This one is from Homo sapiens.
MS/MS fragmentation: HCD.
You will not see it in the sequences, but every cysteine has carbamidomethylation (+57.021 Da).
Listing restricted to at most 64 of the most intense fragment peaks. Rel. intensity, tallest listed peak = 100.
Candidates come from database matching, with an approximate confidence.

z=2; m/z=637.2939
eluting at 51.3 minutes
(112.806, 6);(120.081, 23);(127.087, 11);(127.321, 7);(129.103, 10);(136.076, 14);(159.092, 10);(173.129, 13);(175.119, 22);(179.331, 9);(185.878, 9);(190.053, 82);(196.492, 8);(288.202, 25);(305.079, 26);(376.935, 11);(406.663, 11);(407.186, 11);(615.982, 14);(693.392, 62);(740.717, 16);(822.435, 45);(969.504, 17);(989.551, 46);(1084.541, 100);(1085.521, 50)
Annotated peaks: 120.081 immonium F, 136.076 immonium Y, 175.119 y1, 190.053 b1, 288.202 y2, 305.079 b2, 693.392 y5, 822.435 y6, 969.504 y7
Peptide call: (+42.01)-M(+15.99)DFEYLEIR, confident, 99%
Modifications: acetylation on the N-terminus and oxidation on M1
Chemical formula: C57H84N12O19S
Monoisotopic mass: 1272.5696 Da
Backbone bonds with an ion: 6 of 8
Protein's organism: Homo sapiens